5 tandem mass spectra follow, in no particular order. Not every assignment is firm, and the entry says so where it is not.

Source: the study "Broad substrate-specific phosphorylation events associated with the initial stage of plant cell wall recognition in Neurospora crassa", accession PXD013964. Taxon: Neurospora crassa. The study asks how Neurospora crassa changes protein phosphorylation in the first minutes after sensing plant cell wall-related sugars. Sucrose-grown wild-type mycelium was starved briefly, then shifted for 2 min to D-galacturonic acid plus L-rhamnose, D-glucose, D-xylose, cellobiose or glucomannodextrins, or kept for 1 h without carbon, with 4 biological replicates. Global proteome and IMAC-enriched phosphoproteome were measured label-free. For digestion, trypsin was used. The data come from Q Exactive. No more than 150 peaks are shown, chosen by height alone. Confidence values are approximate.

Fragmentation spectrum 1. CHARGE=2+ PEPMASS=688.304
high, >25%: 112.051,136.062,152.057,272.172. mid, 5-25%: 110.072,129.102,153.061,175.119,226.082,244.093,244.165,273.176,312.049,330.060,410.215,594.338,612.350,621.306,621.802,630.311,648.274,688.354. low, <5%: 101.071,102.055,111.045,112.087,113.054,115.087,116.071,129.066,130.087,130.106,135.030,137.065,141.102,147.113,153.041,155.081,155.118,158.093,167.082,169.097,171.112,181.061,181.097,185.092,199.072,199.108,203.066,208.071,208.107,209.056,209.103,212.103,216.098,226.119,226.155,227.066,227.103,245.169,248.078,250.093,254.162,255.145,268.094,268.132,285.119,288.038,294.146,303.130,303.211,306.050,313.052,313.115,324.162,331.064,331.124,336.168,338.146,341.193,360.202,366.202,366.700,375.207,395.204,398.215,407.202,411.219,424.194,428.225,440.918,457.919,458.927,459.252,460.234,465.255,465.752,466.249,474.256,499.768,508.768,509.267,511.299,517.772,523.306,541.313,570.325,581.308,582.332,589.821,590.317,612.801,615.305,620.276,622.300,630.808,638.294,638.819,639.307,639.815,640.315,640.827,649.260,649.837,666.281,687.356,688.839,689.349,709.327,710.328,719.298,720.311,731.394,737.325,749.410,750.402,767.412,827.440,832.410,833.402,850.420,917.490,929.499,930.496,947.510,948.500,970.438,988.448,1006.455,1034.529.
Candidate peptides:
  ENSPTHALSS[+79.9663]PR (0.95)
Peak annotations: 175.12 -> y1 +R | 272.17 -> y2 +P | 710.33 -> y6 | 424.19 -> y7++ +H | 244.09 -> b2 +EN | 331.12 -> b3 +S | 666.28 -> b6 +PTH | 737.33 -> b7 +A | 850.42 -> b8 +L | 158.09 -> y1-NH3 | 254.16 -> y2-H2O | 255.15 -> y2-NH3 | 341.19 -> y3-H3PO4 | 428.23 -> y4-H3PO4 | 541.31 -> y5-H3PO4 | 612.35 -> y6-H3PO4 | 749.41 -> y7-H3PO4 | 375.21 -> y7-H3PO4++ | 947.51 -> y9-H3PO4 | 474.26 -> y9-H3PO4++ | 1034.53 -> y10-H3PO4 | 517.77 -> y10-H3PO4++ | 226.08 -> b2-H2O | 227.07 -> b2-NH3 | 313.12 -> b3-H2O | 648.27 -> b6-H2O | 649.26 -> b6-NH3 | 719.30 -> b7-H2O | 832.41 -> b8-H2O | 1006.46 -> b10-H3PO4 | 102.06 -> a1 | 216.10 -> a2 | 303.13 -> a3 | 638.29 -> a6 | 709.33 -> a7 | 639.31 -> parent-H3PO4++ | 336.17 -> PTH internal | 407.20 -> PTHA internal | 110.07 -> Imm-H | 112.09 -> Imm-R-NH3 | 273.18 -> y2 isotope

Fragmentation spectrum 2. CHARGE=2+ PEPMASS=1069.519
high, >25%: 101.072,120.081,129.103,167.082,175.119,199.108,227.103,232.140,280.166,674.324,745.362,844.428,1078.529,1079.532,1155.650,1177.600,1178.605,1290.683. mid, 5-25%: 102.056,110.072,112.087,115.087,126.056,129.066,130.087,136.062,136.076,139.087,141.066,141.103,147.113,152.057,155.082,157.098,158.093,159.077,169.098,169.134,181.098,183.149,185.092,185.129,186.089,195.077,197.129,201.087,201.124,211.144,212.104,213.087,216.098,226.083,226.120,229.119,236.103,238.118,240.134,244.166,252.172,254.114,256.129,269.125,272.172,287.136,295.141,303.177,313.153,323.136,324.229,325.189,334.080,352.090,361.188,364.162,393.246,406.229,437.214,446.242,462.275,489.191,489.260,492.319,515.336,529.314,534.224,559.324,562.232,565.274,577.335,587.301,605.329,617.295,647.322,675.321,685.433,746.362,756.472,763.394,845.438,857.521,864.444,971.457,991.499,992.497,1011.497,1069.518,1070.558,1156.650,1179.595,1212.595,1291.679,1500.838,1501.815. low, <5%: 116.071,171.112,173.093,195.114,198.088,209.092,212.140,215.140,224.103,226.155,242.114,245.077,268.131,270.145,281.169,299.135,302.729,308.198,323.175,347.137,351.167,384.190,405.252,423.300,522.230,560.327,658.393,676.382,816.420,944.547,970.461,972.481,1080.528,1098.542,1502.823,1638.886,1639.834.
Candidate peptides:
  ASQPSS[+79.9663]PLLVSFVAGQGAEGR (0.70)
  ASQPS[+79.9663]SPLLVSFVAGQGAEGR (0.30)
Peak annotations, taking the likeliest candidate: 175.12 -> y1 +R | 232.14 -> y2 +G | 361.19 -> y3 +E | 617.30 -> y6 +QGA | 674.32 -> y7 +G | 745.36 -> y8 +A | 844.43 -> y9 +V | 991.50 -> y10 +F | 1078.53 -> y11 +S | 1177.60 -> y12 +V | 1290.68 -> y13 +L | 159.08 -> b2 +AS | 287.14 -> b3 +Q | 384.19 -> b4 +P | 158.09 -> y1-NH3 | 141.07 -> b2-H2O | 269.13 -> b3-H2O | 1069.52 -> parent++ | 295.14 -> SQP-H2O internal | 313.15 -> SQP internal | 324.23 -> PLL internal | 334.08 -> PSS[+79.9663]-H2O internal | 352.09 -> PSS[+79.9663] internal | 423.30 -> PLLV internal | 562.23 -> PSS[+79.9663]PL internal | 101.07 -> Imm-Q | 102.06 -> Imm-E | 112.09 -> Imm-R-NH3 | 120.08 -> Imm-F | 675.32 -> y7 isotope | 746.36 -> y8 isotope | 845.44 -> y9 isotope | 992.50 -> y10 isotope | 1079.53 -> y11 isotope | 1080.53 -> y11 2nd isotope | 1178.61 -> y12 isotope | 1291.68 -> y13 isotope

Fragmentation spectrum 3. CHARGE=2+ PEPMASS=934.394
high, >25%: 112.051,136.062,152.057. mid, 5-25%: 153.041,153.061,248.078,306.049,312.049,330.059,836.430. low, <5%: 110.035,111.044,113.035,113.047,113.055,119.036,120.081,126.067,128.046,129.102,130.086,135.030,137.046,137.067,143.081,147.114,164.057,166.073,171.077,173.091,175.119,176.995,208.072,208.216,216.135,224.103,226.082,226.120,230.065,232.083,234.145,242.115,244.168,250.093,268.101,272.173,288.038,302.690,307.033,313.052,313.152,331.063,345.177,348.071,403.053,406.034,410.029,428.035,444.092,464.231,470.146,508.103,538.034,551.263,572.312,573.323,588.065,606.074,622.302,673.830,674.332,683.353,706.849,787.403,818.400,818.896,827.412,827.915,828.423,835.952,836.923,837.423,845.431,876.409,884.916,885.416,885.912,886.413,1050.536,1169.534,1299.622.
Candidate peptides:
  ATS[+79.9663]AAPSRASSVAS[+79.9663]TESK (0.10)
  ATS[+79.9663]AAPSRASS[+79.9663]VASTESK (0.05)
  AT[+79.9663]SAAPSRASSVAS[+79.9663]TESK (0.05)
  ATS[+79.9663]AAPSRASSVAST[+79.9663]ESK (0.05)
Peak annotations, taking the likeliest candidate: 147.11 -> y1 +K | 234.15 -> y2 +S | 464.23 -> y4 +TE | 173.09 -> b2 +AT | 129.10 -> y1-H2O | 130.09 -> y1-NH3 | 216.14 -> y2-H2O | 345.18 -> y3-H2O | 242.12 -> b3-H3PO4 | 313.15 -> b4-H3PO4 | 885.42 -> parent-H3PO4++ | 885.91 -> parent-H3PO4++ isotope | 886.41 -> parent-H3PO4++ 2nd isotope

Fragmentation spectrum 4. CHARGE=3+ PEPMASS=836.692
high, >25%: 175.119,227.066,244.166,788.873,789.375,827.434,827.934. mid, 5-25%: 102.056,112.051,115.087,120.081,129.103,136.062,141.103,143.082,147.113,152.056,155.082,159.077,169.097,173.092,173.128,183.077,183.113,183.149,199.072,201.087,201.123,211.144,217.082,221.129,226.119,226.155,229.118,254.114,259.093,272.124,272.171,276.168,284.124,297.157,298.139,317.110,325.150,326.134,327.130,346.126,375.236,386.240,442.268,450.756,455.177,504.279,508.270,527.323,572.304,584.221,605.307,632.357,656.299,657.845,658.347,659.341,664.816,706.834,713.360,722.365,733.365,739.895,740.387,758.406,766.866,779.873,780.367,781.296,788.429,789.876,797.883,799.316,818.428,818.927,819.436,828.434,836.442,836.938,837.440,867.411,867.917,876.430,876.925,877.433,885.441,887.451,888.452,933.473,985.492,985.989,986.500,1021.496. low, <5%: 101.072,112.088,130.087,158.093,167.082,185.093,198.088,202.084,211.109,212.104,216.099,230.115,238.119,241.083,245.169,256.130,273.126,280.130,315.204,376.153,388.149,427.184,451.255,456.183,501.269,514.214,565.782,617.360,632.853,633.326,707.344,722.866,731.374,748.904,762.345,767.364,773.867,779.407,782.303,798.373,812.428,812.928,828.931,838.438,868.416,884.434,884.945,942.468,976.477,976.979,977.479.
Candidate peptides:
  EAAASNDPLETNSTRS[+79.9663]S[+79.9663]LESLR (0.20)
  EAAASNDPLETNS[+79.9663]TRSS[+79.9663]LESLR (0.15)
  EAAASNDPLETNS[+79.9663]TRS[+79.9663]SLESLR (0.15)
  EAAASNDPLETNS[+79.9663]T[+79.9663]RSSLESLR (0.10)
Peak annotations, taking the likeliest candidate: 175.12 -> y1 +R | 375.24 -> y3 +SL | 504.28 -> y4 +E | 617.36 -> y5 +L | 201.09 -> b2 +EA | 272.12 -> b3 +A | 158.09 -> y1-NH3 | 706.83 -> y12-H3PO4++ | 183.08 -> b2-H2O | 254.11 -> b3-H2O | 325.15 -> b4-H2O | 102.06 -> a1 | 173.09 -> a2 | 112.09 -> Imm-R-NH3 | 273.13 -> b3 isotope

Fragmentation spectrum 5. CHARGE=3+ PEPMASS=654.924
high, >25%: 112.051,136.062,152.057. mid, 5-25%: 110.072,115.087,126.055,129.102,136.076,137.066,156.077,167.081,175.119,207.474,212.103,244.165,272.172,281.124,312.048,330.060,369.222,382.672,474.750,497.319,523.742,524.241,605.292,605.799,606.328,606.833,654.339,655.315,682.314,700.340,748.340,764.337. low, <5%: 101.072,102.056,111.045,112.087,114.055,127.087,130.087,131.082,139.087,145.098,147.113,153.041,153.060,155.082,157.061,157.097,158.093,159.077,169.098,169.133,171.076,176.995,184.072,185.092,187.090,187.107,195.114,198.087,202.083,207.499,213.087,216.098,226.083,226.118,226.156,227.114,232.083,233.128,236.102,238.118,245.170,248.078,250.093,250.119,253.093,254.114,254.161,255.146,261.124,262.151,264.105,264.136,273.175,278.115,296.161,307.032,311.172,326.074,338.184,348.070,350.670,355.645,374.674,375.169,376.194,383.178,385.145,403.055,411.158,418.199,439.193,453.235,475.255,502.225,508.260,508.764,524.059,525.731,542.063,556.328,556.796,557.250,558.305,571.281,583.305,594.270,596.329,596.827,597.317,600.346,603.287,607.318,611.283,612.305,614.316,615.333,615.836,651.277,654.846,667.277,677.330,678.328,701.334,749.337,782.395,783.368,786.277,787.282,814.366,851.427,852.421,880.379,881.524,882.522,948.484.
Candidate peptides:
  SAS[+79.9663]PNPYGGSSNPGSM[+15.9949]NSR (0.55)
  SASPNPYGGSS[+79.9663]NPGSM[+15.9949]NSR (0.15)
  SASPNPYGGS[+79.9663]SNPGSM[+15.9949]NSR (0.05)
  SASPNPY[+79.9663]GGSSNPGSM[+15.9949]NSR (0.05)
Peak annotations, taking the likeliest candidate: 175.12 -> y1 +R | 262.15 -> y2 +S | 376.19 -> y3 +N | 667.28 -> y6 +GSM[+15.9949] | 764.34 -> y7 +P | 382.67 -> y7++ | 159.08 -> b2 +SA | 326.07 -> b3 +S[+79.9663] | 158.09 -> y1-NH3 | 603.29 -> y6-CH4SO | 700.34 -> y7-CH4SO | 350.67 -> y7-CH4SO++ | 439.19 -> b5-H3PO4 | 131.08 -> a2 | 112.09 -> Imm-R-NH3 | 136.08 -> Imm-Y